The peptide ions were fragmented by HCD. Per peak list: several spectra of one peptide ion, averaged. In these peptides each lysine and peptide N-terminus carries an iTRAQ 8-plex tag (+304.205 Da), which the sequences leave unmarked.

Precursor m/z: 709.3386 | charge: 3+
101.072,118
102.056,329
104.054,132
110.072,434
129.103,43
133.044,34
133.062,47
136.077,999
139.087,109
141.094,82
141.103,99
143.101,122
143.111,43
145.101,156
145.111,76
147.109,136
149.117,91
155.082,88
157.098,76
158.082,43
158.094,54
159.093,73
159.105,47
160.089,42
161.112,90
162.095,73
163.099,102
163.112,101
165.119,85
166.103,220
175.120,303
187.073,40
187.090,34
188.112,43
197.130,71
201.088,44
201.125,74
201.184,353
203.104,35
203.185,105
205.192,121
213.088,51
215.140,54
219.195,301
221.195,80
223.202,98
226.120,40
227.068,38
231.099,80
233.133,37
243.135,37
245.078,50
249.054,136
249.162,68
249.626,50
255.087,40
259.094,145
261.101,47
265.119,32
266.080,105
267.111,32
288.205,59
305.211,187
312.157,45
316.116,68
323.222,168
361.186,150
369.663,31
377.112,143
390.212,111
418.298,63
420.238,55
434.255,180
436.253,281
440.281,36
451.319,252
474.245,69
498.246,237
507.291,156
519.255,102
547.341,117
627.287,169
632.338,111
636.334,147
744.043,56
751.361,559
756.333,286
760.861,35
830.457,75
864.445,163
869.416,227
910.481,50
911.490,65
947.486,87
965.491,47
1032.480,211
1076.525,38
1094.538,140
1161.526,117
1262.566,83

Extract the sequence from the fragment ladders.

In neutral form, the 3+ precursor at m/z 709.3386 has a mass of 2124.994 Da.

y series read C-terminus first; origin at water plus a proton (19.018):
y1 175.120: +156.102 = R
y? 361.186: +186.066 = possibly W, or A + D, or E + G (order not shown)
y? 498.246: +137.060 = H
y? 627.287: +129.041 = E
y? 756.333: +129.046 = E
y? 869.416: +113.083 = L/I
y? 1032.480: +163.064 = Y
y? 1161.526: +129.046 = E
y? 1262.566: +101.040 = T
Intact peptide (MH+) less the final y ion: 863.44 = residues left unassigned

b fragments, read from the N-terminus, starting with one proton (1.007):
b1 436.253: +435.246 = M with the terminal +304.21
b2 507.291: +71.038 = A
b3 636.334: +129.043 = E
b4 751.361: +115.027 = D
b5 864.445: +113.084 = L/I
b6 965.491: +101.046 = T
b7 1094.538: +129.047 = E

Combined: MAEDLTEYLEEH(186.066 Da)R. These steps give only the mass of each gap. I and L are not distinguished.

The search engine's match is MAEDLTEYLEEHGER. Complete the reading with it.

The gap of 186.066 is GE, calculated 186.064.
Total: 2124.994 Da calculated, 2124.994 Da from the precursor.

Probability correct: 0.99
Identified fragments:
175.120  y_1
361.186  y_3
498.246  y_4
249.626  y_4^2+
627.287  y_5
756.333  y_6
869.416  y_7
1032.480  y_8
1161.526  y_9
1262.566  y_10
436.253  b_1
507.291  b_2
636.334  b_3
751.361  b_4
864.445  b_5
965.491  b_6
1094.538  b_7
158.094  y_1-NH3
369.663  y_6-H2O^2+
947.486  b_6-H2O
1076.525  b_7-H2O
187.073  internal GE
197.130  internal LT-H2O
201.088  internal AE
203.104  internal TE-CO
213.088  internal TE-H2O
215.140  internal LT
227.068  internal ED-H2O
231.099  internal TE
243.135  internal LE
245.078  internal ED
259.094  internal EE
267.111  internal EH
316.116  internal AED
102.056  imm. E
104.054  imm. M
110.072  imm. H
136.077  imm. Y
305.211  cleaved tag